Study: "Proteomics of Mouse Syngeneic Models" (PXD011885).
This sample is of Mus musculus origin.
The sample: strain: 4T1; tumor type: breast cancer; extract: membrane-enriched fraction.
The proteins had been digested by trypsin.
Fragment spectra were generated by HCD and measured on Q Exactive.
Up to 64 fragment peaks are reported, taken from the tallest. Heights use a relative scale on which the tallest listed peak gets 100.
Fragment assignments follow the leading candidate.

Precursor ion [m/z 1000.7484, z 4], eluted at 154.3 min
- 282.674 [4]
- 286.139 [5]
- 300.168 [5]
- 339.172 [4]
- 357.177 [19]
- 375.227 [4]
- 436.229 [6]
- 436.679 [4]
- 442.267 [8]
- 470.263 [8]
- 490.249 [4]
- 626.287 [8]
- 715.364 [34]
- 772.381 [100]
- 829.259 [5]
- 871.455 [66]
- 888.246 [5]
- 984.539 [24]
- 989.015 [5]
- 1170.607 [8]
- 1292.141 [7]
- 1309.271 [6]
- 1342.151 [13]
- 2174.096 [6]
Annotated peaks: y3 +LDK 375.227, y4 +D 490.249, y6 +PQ 715.364, y7 +G 772.381, y8 +V 871.455, y8²⁺ 436.229, y9 +L 984.539, y10 +W 1170.607, b4 357.177, b5 +I 470.263, y18-H2O²⁺ 989.015, b4-H2O 339.172, a5 442.267, LGD internal 286.139, WL internal 300.168
Plausible peptides:
1. ALGDIPLSYLC[Carbamidomethyl]DFSPQDLHSVPSSVMWLVGPQDLDK (90%)
Theoretical neutral mass: 3998.9434 Da | Precursor mass error: +5.3 ppm | Intensity explained: 84% | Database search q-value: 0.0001 | Protein: Mesothelin (Msln, Q61468) | Protein positions: 434-469 | Measured neutral mass: 3998.964 Da | Residues the ladder does not order: A1-D4, P6-M26, P31-Q32, L34-K36